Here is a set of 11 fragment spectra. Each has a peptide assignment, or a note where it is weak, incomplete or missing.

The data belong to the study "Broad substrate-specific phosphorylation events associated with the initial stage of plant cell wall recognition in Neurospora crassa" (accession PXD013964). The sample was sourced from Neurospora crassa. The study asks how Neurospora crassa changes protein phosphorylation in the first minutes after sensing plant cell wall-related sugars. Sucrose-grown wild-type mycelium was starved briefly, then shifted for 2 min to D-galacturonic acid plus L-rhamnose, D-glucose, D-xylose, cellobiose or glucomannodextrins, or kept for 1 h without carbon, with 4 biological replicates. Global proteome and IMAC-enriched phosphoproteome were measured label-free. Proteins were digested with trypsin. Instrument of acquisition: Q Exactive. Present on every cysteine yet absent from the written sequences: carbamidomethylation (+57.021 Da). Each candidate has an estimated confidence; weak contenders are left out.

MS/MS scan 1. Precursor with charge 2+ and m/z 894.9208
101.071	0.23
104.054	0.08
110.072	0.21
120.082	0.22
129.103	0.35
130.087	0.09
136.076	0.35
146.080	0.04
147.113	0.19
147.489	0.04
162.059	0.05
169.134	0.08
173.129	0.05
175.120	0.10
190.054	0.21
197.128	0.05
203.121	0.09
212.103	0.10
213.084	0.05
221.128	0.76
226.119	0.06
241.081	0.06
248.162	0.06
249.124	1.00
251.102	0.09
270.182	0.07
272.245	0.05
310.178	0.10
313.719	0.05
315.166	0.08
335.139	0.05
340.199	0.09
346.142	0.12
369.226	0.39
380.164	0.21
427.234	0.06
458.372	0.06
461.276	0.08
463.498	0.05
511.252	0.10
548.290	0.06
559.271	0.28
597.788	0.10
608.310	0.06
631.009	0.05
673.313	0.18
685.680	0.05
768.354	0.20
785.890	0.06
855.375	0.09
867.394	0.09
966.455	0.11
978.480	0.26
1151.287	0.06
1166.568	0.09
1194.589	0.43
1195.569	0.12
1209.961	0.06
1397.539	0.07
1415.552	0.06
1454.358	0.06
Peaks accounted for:
147.113 y1
310.178 y2
511.252 y4
768.354 y6
597.788 y10++
249.124 b2
380.164 b3
129.103 y1-H2O
130.087 y1-NH3
966.455 y8-NH3
221.128 a2
212.103 int. PN
340.199 int. PNK
346.142 int. MVD
427.234 int. PNKS
101.071 Q immonium
104.054 M immonium
120.082 F immonium
136.076 Y immonium
Call: TFMVDPNKSQESNYK picked at isotope +1 - 99%
Calculated monoisotopic mass: 1786.8196 Da
Taxon: Neurospora crassa
Precursor neutral mass: 1787.827 Da (M+1 peak)
Residues whose order the peaks leave open: T1-F2, V4-D5, P6-S9, Q10-E11, S12-N13

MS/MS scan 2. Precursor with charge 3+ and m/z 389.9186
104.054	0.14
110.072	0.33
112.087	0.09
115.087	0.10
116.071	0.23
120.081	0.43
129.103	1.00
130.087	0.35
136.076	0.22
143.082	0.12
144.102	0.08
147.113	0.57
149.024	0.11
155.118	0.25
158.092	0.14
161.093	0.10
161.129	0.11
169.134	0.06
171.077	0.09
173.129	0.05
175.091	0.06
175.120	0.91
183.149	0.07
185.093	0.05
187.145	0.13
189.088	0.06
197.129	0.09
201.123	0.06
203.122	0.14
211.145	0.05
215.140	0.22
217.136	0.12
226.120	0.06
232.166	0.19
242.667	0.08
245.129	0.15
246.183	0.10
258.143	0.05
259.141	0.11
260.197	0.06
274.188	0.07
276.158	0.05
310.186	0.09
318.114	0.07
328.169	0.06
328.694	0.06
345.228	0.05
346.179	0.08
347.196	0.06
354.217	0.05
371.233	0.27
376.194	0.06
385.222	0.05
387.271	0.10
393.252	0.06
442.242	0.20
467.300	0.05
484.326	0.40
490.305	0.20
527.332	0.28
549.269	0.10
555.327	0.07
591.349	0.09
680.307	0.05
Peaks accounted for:
175.120 y1
274.188 y2
387.271 y3
484.326 y4
242.667 y4++
385.222 b3
442.242 b4
555.327 b5
158.092 y1-NH3
467.300 y4-NH3
120.081 b2-NH3++
527.332 a5
112.087 R-NH3 immonium
Call: RVEGIKPLVR picked at isotope +1 - 99%
Calculated monoisotopic mass: 1165.7295 Da
Taxon: Neurospora crassa
Precursor neutral mass: 1166.734 Da (M+1 peak)
Residues whose order the peaks leave open: R1-E3

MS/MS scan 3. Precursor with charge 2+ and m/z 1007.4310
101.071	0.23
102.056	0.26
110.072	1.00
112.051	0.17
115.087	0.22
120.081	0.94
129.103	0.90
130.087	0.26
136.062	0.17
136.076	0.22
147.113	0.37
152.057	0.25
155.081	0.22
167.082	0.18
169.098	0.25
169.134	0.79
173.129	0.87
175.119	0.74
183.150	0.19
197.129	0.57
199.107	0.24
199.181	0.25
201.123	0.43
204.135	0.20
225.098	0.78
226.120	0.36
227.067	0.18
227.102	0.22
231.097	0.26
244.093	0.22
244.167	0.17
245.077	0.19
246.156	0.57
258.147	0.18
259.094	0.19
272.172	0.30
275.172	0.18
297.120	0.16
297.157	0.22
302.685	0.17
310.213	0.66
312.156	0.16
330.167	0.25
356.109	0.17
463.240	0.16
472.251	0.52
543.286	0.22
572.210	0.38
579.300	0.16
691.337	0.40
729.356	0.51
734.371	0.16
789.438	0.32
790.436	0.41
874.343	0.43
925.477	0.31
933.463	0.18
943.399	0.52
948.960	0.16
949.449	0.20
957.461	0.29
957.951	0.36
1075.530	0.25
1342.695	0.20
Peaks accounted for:
175.119 y1
246.156 y2
472.251 y4
1075.530 y10
225.098 b2
572.210 b5-H3PO4
258.147 int. GIS
102.056 E immonium
110.072 H immonium
136.076 Y immonium
Call: HSYDS(ph)PGISSANMLPEAR picked at isotope +2 - 80%
Precursor neutral mass: 2012.847 Da (M+2 peak)

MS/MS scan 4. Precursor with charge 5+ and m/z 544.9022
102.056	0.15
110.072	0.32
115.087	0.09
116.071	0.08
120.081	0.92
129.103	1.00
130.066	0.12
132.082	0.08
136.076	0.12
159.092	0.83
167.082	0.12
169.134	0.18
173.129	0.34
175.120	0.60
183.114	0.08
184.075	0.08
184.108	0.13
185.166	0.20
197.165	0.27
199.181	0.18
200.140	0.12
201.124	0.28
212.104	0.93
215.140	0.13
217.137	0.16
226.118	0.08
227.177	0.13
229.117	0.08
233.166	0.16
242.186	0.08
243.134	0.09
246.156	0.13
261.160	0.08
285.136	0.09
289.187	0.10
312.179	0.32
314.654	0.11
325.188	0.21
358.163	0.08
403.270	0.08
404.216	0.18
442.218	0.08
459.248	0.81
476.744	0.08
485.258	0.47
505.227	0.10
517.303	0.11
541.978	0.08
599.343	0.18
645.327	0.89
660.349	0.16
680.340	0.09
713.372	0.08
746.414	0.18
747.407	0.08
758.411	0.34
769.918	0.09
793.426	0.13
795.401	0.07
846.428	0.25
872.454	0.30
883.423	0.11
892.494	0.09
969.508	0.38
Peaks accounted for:
175.120 y1
312.179 y2
459.248 y3
645.327 y4
758.411 y5
872.454 y6
969.508 y7
485.258 y7++
242.186 b2
599.343 b5
746.414 b6
713.372 b12++
769.918 b13++
442.218 y3-NH3
314.654 y4-NH3++
476.744 y7-NH3++
169.134 b3-H2O++
184.108 int. PN-CO
199.181 int. IL-CO
201.124 int. DI-CO
212.104 int. PN
215.140 int. LE-CO
227.177 int. IL
229.117 int. DI
233.166 int. FI-CO
243.134 int. LE
261.160 int. FI
285.136 int. FH
325.188 int. PNI
358.163 int. LED
795.401 int. PNIWFH
102.056 E immonium
110.072 H immonium
120.081 F immonium
159.092 W immonium
Call: KILEDFIAHDKDILVPNIWFHR picked at isotope +1 - 99%
Calculated monoisotopic mass: 2718.4646 Da
Taxon: Neurospora crassa
Precursor neutral mass: 2719.475 Da (M+1 peak)
Residues whose order the peaks leave open: K1-I2, L3-D5, I7-D12, L14-V15

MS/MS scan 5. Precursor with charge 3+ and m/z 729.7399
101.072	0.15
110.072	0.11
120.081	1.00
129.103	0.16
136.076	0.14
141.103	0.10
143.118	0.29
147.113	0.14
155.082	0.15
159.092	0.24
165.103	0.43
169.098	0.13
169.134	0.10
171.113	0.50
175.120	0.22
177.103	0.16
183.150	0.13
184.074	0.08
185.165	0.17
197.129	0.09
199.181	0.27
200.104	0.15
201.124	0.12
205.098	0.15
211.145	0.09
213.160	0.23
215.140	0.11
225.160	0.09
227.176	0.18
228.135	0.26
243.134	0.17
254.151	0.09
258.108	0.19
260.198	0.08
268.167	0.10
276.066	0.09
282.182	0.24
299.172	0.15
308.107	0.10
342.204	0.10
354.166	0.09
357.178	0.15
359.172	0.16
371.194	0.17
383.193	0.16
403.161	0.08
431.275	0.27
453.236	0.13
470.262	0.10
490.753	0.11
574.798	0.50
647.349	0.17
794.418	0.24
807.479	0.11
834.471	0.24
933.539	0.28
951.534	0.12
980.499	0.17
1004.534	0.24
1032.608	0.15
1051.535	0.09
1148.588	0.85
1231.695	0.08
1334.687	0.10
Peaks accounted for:
175.120 y1
431.275 y3
647.349 y5
794.418 y6
980.499 y7
490.753 y7++
1051.535 y8
1148.588 y9
574.798 y9++
1334.687 y11
171.113 b2
143.118 a2
268.167 int. VPA
299.172 int. AVQ
342.204 int. ELV
357.178 int. VQE
371.194 int. QEL
470.262 int. VQEL
101.072 Q immonium
120.081 F immonium
159.092 W immonium
Call: VAVQELVLSVPAWFTDKQR picked at isotope +1 - 98%
Calculated monoisotopic mass: 2185.1895 Da
Taxon: Neurospora crassa
Precursor neutral mass: 2186.198 Da (M+1 peak)
Residues whose order the peaks leave open: V1-A2, V3-L8, S9-V10, T15-D16, K17-Q18

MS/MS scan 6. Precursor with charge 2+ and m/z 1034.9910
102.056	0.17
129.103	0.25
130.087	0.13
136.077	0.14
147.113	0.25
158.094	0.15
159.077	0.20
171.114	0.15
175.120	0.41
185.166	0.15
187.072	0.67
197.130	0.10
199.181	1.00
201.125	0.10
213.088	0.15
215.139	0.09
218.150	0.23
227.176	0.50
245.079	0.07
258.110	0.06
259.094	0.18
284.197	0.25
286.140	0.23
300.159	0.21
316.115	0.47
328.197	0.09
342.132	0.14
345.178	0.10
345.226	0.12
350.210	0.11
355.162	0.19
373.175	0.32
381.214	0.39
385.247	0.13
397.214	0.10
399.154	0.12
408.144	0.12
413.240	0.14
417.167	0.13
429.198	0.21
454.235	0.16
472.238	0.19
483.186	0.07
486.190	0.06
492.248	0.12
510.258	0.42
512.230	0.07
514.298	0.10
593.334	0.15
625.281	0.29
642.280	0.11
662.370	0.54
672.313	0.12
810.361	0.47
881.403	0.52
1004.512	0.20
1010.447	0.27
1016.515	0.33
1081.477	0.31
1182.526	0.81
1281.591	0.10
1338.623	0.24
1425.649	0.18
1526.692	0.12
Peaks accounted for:
147.113 y1
218.150 y2
381.214 y3
510.258 y4
625.281 y5
810.361 y7
881.403 y8
1010.447 y9
1081.477 y10
1182.526 y11
1281.591 y12
1338.623 y13
1425.649 y14
1526.692 y15
227.176 b2
284.197 b3
413.240 b4
129.103 y1-H2O
130.087 y1-NH3
201.125 y2-NH3
492.248 y4-H2O
199.181 a2
385.247 a4
159.077 int. GE-CO
171.114 int. LG
187.072 int. GE
245.079 int. DE
258.110 int. EAG
259.094 int. EE
316.115 int. GEE
345.178 int. TSGV
373.175 int. TAEA
429.198 int. LGEE
102.056 E immonium
136.077 Y immonium
Call: LLGEETSGVTAEAGQDEYAK picked at isotope +1 - 99%
Calculated monoisotopic mass: 2066.9644 Da
Taxon: Neurospora crassa
Precursor neutral mass: 2067.967 Da (M+1 peak)
Residues whose order the peaks leave open: G14-Q15

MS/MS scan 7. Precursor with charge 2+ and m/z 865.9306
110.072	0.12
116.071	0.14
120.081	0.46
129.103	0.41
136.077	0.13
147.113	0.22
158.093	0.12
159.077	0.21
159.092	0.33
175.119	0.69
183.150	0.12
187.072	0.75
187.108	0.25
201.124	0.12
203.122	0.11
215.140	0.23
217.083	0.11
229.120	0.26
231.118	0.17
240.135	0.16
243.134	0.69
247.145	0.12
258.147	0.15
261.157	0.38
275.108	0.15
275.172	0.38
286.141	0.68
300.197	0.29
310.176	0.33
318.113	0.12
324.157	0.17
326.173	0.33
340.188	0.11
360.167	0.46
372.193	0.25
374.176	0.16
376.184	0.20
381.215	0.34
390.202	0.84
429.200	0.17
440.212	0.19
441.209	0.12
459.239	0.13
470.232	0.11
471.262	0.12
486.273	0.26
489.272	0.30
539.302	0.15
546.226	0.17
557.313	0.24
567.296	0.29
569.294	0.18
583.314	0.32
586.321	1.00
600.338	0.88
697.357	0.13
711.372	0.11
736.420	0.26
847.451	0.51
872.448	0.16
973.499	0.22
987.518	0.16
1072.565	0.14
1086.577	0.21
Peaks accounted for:
147.113 y1
261.157 y2
376.184 y3
489.272 y4
586.321 y5
872.448 y8
973.499 y9
1072.565 y10
187.072 b2
286.141 b3
429.200 b4
129.103 y1-H2O
471.262 y4-H2O
569.294 y5-NH3
697.357 y6-NH3
159.077 a2
258.147 a3
326.173 int. PLD
374.176 int. VE(me)M
440.212 int. PLDN
Call: GEVE(me)MVVTSAQPLDNK - 90%
Calculated monoisotopic mass: 1729.8557 Da
Taxon: Neurospora crassa
Precursor neutral mass: 1729.847 Da
Residues whose order the peaks leave open: G1-E2, M5-V6, S9-Q11

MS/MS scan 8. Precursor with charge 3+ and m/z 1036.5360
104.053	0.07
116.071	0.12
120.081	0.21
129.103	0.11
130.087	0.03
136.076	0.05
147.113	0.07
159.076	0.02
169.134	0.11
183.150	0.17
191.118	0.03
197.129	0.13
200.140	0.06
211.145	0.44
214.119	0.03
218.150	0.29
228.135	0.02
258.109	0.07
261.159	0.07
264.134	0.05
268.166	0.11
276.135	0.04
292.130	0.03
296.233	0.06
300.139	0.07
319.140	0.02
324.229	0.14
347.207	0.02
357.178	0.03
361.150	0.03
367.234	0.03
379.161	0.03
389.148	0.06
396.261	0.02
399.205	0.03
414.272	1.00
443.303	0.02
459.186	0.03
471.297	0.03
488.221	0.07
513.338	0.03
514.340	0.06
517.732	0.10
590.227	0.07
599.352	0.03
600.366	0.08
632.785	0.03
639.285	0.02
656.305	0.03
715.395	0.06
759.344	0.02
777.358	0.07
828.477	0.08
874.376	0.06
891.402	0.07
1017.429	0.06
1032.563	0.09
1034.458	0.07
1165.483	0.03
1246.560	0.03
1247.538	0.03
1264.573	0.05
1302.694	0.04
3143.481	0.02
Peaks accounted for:
147.113 y1
218.150 y2
414.272 y4
513.338 y5
600.366 y6
715.395 y7
828.477 y8
1032.563 y10
1302.694 y13
292.130 b2
379.161 b3
777.358 b7
891.402 b8
1034.458 b9
1165.483 b10
1264.573 b11
129.103 y1-H2O
130.087 y1-NH3
200.140 y2-H2O
396.261 y4-H2O
361.150 b3-H2O
459.186 b4-NH3
590.227 b5-NH3
759.344 b7-H2O
874.376 b8-NH3
1017.429 b9-NH3
1246.560 b11-H2O
1247.538 b11-NH3
264.134 a2
169.134 int. VP-CO
183.150 int. PL-CO
197.129 int. VP
211.145 int. PL
214.119 int. VN
228.135 int. AGV
258.109 int. NE(me)
261.159 int. IF
268.166 int. PVA
276.135 int. FAG
300.139 int. PMA
319.140 int. NGF
324.229 int. PLI
357.178 int. VNE(me)
367.234 int. VPVA
389.148 int. NE(me)M
399.205 int. PMAV
471.297 int. PLIF
599.352 int. PLIFAG
656.305 int. PMAVNE(me)
104.053 M immonium
120.081 F immonium
136.076 Y immonium
Call: QYSPMAVNE(me)MVPLIFAGVNGFLDSVPVAK - 90%
Calculated monoisotopic mass: 3106.5872 Da
Taxon: Neurospora crassa
Precursor neutral mass: 3106.586 Da
Residues whose order the peaks leave open: Q1-Y2, P4-V7, P12-A16, G17-N19, G20-F21, P26-V27

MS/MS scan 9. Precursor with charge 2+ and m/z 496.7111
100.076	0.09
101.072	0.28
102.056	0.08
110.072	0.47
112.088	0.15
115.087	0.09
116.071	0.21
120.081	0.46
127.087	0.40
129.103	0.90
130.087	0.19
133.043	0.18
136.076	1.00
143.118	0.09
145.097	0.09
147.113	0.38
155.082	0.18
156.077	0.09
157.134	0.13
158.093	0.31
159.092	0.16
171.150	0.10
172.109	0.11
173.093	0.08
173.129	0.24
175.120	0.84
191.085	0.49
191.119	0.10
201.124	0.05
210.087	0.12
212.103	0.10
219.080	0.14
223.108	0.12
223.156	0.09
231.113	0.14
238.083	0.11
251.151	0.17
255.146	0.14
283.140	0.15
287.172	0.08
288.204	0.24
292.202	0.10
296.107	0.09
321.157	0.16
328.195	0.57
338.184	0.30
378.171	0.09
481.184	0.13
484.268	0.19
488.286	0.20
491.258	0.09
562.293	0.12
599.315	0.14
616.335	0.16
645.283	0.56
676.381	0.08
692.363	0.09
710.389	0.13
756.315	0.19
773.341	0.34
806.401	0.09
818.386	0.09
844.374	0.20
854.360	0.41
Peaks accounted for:
175.120 y1
338.184 y2
645.283 y4
773.341 y5
844.374 y6
219.080 b2
158.093 y1-NH3
321.157 y2-NH3
481.184 y3-NH3
756.315 y5-NH3
155.082 b2-CH4SO
283.140 b3-CH4SO
191.085 a2
101.072 Q immonium
112.088 R-NH3 immonium
120.081 F immonium
133.043 C(cam) immonium
136.076 Y immonium
Call: M(ox)AQFCYR picked at isotope +1 - 99%
Calculated monoisotopic mass: 990.4052 Da
Taxon: Neurospora crassa
Precursor neutral mass: 991.408 Da (M+1 peak)
Residues whose order the peaks leave open: F4-C5

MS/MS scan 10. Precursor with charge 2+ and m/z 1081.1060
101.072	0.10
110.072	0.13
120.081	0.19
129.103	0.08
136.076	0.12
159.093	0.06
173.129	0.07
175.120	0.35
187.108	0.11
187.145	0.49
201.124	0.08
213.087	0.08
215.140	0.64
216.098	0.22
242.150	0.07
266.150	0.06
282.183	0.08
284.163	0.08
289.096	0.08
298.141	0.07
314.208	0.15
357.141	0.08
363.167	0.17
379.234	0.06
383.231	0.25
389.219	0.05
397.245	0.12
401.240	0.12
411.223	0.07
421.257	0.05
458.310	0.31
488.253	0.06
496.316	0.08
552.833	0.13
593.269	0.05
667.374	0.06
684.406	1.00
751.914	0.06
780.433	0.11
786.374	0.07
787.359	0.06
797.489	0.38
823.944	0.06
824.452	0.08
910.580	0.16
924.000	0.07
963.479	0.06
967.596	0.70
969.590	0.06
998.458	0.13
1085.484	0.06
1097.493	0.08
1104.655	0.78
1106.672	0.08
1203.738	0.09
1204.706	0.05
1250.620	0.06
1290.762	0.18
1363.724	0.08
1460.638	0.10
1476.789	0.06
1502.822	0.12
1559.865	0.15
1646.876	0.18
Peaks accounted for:
175.120 y1
458.310 y4
684.406 y6
797.489 y7
910.580 y8
967.596 y9
1104.655 y10
552.833 y10++
1203.738 y11
1290.762 y12
1502.822 y14
751.914 y14++
1559.865 y15
780.433 y15++
1646.876 y16
823.944 y16++
924.000 y18++
215.140 b2
314.208 b3
401.240 b4
1250.620 b13
1363.724 b14
1476.789 b15
667.374 y6-NH3
383.231 b4-H2O
496.316 b5-H2O
187.145 a2
173.129 int. SL-CO
187.108 int. VS
201.124 int. SL
213.087 int. PD
298.141 int. PEA
357.141 int. SGPD
411.223 int. IPEA
421.257 int. HGII
593.269 int. PDSVHG
110.072 H immonium
824.452 y16++ M+1
Call: TLVSLSGPDSVHGIIPEALVR picked at isotope +1 - 99%
Calculated monoisotopic mass: 2159.1950 Da
Taxon: Neurospora crassa
Precursor neutral mass: 2160.197 Da (M+1 peak)
Residues whose order the peaks leave open: T1-L2, P8-D9, P16-E17, A18-V20

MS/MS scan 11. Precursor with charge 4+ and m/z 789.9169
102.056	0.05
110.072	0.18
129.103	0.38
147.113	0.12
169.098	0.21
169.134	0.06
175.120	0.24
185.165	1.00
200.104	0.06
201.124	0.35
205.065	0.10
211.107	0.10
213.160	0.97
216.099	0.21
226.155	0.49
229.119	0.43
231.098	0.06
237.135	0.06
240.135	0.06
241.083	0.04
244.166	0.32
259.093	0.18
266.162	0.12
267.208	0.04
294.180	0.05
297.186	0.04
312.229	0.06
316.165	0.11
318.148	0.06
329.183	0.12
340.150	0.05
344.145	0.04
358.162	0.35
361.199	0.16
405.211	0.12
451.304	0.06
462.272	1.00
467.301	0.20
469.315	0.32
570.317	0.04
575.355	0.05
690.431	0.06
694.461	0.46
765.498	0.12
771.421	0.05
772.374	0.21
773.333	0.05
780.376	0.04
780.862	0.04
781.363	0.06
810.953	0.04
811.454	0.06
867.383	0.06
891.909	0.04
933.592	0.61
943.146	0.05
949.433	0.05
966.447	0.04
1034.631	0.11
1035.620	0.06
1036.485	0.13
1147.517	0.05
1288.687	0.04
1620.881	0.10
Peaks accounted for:
147.113 y1
244.166 y2
469.315 y4
694.461 y6
765.498 y7
933.592 y9
467.301 y9++
1034.631 y10
1620.881 y16
810.953 y16++
213.160 b2
312.229 b3
570.317 b5
129.103 y1-H2O
226.155 y2-H2O
451.304 y4-H2O
185.165 a2
169.098 int. PA
201.124 int. VE-CO
211.107 int. VE-H2O
229.119 int. VE
231.098 int. ET
240.135 int. PAA
241.083 int. EE-H2O
259.093 int. EE
266.162 int. HK
340.150 int. VEE-H2O
344.145 int. VED
358.162 int. VEE
102.056 E immonium
110.072 H immonium
811.454 y16++ M+1
Call: VLVEEVEDEDLHKPVSSSETPAAPKPKPK picked at isotope +1 - 90%
Calculated monoisotopic mass: 3154.6398 Da
Taxon: Neurospora crassa
Precursor neutral mass: 3155.638 Da (M+1 peak)
Residues whose order the peaks leave open: V1-L2, V6-K13, P14-E19, P21-A22, P24-K25, P26-K27